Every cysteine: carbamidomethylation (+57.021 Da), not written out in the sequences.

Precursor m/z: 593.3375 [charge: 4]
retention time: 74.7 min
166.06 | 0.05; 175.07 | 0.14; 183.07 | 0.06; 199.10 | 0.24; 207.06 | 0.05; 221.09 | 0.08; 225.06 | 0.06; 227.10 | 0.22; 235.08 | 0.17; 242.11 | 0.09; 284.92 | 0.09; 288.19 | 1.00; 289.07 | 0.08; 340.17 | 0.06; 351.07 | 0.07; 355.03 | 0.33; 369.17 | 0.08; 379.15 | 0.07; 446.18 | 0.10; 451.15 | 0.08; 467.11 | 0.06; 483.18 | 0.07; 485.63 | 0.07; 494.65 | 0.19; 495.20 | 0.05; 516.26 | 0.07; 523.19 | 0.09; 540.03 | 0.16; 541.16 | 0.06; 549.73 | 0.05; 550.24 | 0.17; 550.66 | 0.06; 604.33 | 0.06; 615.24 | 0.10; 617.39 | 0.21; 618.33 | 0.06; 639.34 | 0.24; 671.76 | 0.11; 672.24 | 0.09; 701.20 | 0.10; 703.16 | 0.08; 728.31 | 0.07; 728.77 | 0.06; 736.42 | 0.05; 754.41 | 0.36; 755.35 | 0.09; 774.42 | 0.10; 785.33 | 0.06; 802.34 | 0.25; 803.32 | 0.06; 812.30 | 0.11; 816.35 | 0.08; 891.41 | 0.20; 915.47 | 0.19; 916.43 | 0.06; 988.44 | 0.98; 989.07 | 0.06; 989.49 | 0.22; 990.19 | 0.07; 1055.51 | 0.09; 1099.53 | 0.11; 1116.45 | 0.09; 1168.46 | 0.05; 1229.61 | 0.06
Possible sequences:
1. VPLSANGYLLLIQPHHTLDLR: confident
Modifications: none | Chemical formula: C109H176N30O29 | Calculated monoisotopic mass: 2369.3219 Da | Error: -0.4 ppm | Explained intensity: 60% | Backbone bonds with an ion: 14 of 20
Fragment assignments: 175.07 = y1 | 288.19 = y2 | 516.26 = y4 | 617.39 = y5 | 754.41 = y6 | 891.41 = y7 | 446.18 = y7^2 | 988.44 = y8 | 494.65 = y8^2 | 1116.45 = y9 | 1229.61 = y10 | 615.24 = y10^2 | 671.76 = y11^2 | 728.31 = y12^2 | 199.10 = b4^2 | 639.34 = b7 | 802.34 = b8 | 915.47 = b9 | 736.42 = y6-18 | 1099.53 = y9-17 | 379.15 = b4-18 | 785.33 = b8-17 | 774.42 = a8 | 618.33 = y5 isotope | 755.35 = y6 isotope | 803.32 = b8 isotope | 916.43 = b9 isotope

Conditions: Protein digestion was performed with trypsin. Peptides were fragmented with HCD. Expect fragment mass errors of up to 0.5 m/z.